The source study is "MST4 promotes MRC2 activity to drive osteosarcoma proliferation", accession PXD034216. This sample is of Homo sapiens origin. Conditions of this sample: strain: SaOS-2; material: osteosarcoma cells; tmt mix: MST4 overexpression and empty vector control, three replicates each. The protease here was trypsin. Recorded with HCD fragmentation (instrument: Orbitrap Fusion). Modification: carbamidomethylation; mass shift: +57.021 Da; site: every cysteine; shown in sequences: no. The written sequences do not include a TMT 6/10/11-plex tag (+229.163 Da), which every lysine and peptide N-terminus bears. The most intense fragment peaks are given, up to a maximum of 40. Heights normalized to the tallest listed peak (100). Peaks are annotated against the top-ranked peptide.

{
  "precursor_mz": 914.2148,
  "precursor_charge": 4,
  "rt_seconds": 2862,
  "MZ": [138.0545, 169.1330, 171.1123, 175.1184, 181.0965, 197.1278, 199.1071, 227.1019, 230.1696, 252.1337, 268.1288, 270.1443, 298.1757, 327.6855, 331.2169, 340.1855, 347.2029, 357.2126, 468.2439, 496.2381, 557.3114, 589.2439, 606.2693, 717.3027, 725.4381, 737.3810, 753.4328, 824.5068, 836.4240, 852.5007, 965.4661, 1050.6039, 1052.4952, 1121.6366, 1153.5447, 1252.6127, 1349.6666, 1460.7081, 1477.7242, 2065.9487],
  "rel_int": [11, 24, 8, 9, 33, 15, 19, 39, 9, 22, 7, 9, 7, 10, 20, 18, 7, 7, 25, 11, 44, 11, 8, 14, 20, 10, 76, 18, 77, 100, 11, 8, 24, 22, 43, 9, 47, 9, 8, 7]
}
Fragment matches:
mz,ion
175.1184,y_1 +R
347.2029,y_3 +AT
836.4240,y_7
965.4661,y_8 +E
1052.4952,y_9 +S
1153.5447,y_10 +T
1252.6127,y_11 +V
1349.6666,y_12 +P
1477.7242,y_13 +Q
2065.9487,y_19
331.2169,b_1 +T
557.3114,b_3 +PE
753.4328,b_5 +PV
852.5007,b_6 +V
1050.6039,b_8 +PT
1121.6366,b_9 +A
1460.7081,y_13-NH3
725.4381,a_5
824.5068,a_6
169.1330,int PV-CO
171.1123,int PT-CO
181.0965,int PT-H2O
197.1278,int PV
199.1071,int PT
227.1019,int PE
252.1337,int PTA-H2O
270.1443,int PTA
298.1757,int VPT
340.1855,int PEL
468.2439,int PELQ
496.2381,int PTAPE
589.2439,int PSTSTD
230.1696,intact tag
Proposed peptides:
1. TPEPVVPTAPELQPSTSTDQPVTSEPTYQATR (99%)
Modified residues: only the fixed ones; Formula: C156[13C]4H254N39[15N]O57; Error: -0.3 ppm; Share of listed intensity explained: 92%; Measured neutral mass: 3652.830 Da